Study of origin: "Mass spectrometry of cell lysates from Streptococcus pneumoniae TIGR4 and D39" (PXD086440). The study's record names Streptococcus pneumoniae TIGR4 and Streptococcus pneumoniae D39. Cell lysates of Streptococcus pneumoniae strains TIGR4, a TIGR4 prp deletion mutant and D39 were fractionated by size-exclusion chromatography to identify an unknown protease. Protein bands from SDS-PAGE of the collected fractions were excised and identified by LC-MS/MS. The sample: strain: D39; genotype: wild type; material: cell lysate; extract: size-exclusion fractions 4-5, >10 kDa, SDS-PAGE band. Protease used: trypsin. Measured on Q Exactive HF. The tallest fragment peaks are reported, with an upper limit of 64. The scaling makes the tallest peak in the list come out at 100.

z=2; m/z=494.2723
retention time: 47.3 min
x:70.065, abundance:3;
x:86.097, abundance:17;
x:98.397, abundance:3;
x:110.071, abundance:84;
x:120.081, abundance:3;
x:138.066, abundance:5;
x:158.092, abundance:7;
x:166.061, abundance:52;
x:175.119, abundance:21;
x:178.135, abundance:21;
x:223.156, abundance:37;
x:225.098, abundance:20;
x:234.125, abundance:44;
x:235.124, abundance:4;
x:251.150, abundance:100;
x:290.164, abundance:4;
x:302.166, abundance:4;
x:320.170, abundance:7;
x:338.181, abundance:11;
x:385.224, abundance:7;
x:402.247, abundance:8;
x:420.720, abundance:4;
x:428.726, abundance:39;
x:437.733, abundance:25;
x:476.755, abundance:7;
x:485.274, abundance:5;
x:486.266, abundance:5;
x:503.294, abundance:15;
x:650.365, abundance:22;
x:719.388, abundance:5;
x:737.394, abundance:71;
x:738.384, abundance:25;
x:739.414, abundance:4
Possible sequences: {"LHSFTGGLR": "99%"}
Mods: none
Formula: C44H70N14O12
Theoretical neutral mass: 986.5298 Da
Mass error: +0.3 ppm
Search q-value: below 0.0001
Species: Streptococcus pneumoniae
Precursor neutral mass: 986.530 Da
Order taken from the database: G6-L8
Fragment annotation:
251.15,b2
110.07,immonium H
737.39,y7
234.13,b4-18^2
428.73,y8-18^2
223.16,a2
437.73,y8^2
650.37,y6
175.12,y1
225.10,int. HS
86.10,immonium L/I
503.29,y5
338.18,b3
402.25,y4
385.22,y4-17
158.09,y1-17
320.17,b3-18
719.39,y7-18
486.27,y5-17
485.27,p-18^2
120.08,immonium F